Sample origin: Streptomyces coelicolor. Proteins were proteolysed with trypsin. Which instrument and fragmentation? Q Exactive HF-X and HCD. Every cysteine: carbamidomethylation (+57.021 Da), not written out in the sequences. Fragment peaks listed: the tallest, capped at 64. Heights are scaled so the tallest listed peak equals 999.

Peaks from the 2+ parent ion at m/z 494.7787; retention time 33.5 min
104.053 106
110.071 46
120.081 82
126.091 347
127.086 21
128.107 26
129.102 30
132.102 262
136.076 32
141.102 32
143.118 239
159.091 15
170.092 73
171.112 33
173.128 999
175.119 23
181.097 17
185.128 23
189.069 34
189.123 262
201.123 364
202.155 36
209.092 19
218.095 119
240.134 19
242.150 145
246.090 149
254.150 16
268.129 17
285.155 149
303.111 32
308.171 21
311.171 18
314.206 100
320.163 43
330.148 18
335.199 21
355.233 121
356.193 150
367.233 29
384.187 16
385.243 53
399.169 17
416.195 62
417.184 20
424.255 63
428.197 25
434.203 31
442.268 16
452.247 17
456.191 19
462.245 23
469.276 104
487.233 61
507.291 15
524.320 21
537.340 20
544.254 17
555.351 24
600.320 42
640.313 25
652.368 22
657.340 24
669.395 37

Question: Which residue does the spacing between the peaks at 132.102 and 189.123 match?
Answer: The separation is 57.021, consistent with glycine (G) at residue mass 57.021.

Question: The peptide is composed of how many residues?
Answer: A total of 9 residues.

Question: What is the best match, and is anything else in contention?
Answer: SIIAK(+42.01)NMGL (99%)

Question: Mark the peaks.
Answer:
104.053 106 immonium M
110.071 46 unknown
120.081 82 unknown
126.091 347 immonium K(ac)-NH3
127.086 21 unknown
128.107 26 unknown
129.102 30 unknown
132.102 262 y1
136.076 32 unknown
141.102 32 unknown
143.118 239 immonium K(ac)
159.091 15 unknown
170.092 73 unknown
171.112 33 y2-H2O
173.128 999 a2
175.119 23 unknown
181.097 17 unknown
185.128 23 int. IA
189.069 34 int. MG
189.123 262 y2
201.123 364 b2
202.155 36 unknown
209.092 19 unknown
218.095 119 int. NM-CO
240.134 19 unknown
242.150 145 int. AK(+42.01)
246.090 149 int. NM
254.150 16 unknown
268.129 17 unknown
285.155 149 int. K(+42.01)N
303.111 32 int. NMG
308.171 21 unknown
311.171 18 unknown
314.206 100 b3
320.163 43 y3
330.148 18 unknown
335.199 21 b6++
355.233 121 int. IAK(+42.01)
356.193 150 int. AK(+42.01)N
367.233 29 b4-H2O
384.187 16 unknown
385.243 53 b4
399.169 17 unknown
416.195 62 y4-H2O
417.184 20 y4-NH3
424.255 63 unknown
428.197 25 unknown
434.203 31 y4
442.268 16 unknown
452.247 17 unknown
456.191 19 unknown
462.245 23 unknown
469.276 104 int. IAK(+42.01)N
487.233 61 int. AK(+42.01)NM
507.291 15 unknown
524.320 21 unknown
537.340 20 b5-H2O
544.254 17 unknown
555.351 24 b5
600.320 42 unknown
640.313 25 unknown
652.368 22 b6-NH3
657.340 24 unknown
669.395 37 b6

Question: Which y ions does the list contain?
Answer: y1, y2, y3 and y4.